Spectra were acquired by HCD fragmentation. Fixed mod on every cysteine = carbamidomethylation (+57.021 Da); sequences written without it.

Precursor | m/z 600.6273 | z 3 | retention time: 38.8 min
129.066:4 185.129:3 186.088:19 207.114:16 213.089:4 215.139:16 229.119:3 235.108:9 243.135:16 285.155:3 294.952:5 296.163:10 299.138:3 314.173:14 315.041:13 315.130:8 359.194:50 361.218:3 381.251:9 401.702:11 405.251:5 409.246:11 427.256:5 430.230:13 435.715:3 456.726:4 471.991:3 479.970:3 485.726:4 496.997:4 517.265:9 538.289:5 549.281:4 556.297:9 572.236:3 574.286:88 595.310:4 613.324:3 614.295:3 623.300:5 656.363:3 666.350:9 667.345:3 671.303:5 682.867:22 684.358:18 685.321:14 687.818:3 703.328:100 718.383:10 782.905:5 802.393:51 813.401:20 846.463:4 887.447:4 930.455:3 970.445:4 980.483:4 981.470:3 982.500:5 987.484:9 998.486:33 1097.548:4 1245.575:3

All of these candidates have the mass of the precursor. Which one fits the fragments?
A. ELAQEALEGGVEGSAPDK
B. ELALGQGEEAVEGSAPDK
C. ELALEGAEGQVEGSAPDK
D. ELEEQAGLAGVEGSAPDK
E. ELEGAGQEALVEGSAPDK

Select C (ELALEGAEGQVEGSAPDK).

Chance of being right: 99%
Annotation: 129.066 (int GA) | 185.129 (int LA) | 186.088 (int GQ) | 213.089 (int PD) | 215.139 (a2) | 229.119 (int VE) | 243.135 (b2) | 285.155 (int GQV) | 296.163 (b3-H2O) | 314.173 (b3) | 315.130 (int EGQ) | 359.194 (y3) | 401.702 (y8++) | 409.246 (b4-H2O) | 427.256 (b4) | 430.230 (y4) | 456.726 (y9-H2O++) | 485.726 (y10-NH3++) | 517.265 (y5) | 538.289 (b5-H2O) | 556.297 (b5) | 574.286 (y6) | 595.310 (b6-H2O) | 613.324 (b6) | 656.363 (a7) | 666.350 (b7-H2O) | 684.358 (b7) | 685.321 (y7-H2O) | 703.328 (y7) | 802.393 (y8) | 813.401 (b8) | 930.455 (y9) | 970.445 (y10-NH3) | 987.484 (y10) | 998.486 (b10) | 1097.548 (b11)